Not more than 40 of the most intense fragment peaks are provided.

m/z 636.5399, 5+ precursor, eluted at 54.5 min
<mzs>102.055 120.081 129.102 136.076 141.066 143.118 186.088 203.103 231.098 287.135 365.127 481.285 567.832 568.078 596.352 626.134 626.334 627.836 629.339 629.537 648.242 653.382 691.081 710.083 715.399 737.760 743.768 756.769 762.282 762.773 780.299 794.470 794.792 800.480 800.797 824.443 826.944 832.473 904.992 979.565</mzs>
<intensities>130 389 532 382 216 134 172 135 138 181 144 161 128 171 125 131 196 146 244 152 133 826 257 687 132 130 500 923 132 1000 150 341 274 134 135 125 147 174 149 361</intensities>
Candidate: GGATECFNLGTGLGLSVREILETAEKVTGKK
Match probability: 0.90
Alternative assignments: nothing close
Modified residues: none
Bond coverage: 9 of 30
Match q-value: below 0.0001
Fragment assignments:
y_22+++	762.773
y_18+++	653.382
y_20+++	710.083
y_1-H2O	129.102
y_21+++	743.768
imm. F	120.081
y_18++	979.565
y_19+++	691.081
b_4	287.135
b_3	186.088
y_9++	481.285
b_8	780.299
internal-CFN	365.127
internal-TE	231.098
internal-TE-CO	203.103
b_7-H2O	648.242
b_8-H2O	762.282
imm. E	102.055

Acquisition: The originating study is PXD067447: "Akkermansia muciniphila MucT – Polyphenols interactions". The material is from Akkermansia muciniphila ATCC BAA-835. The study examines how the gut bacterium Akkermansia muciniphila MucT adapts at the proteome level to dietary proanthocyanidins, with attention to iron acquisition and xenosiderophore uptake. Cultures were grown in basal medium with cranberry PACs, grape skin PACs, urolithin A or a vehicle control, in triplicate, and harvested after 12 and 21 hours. Sample details: strain: MucT (ATCC BAA-835); material: cells; medium: basal medium; treatment: vehicle control; time: 21 h. Protease for the digest: trypsin. Spectra from Orbitrap Exploris 480, fragmentation method HCD.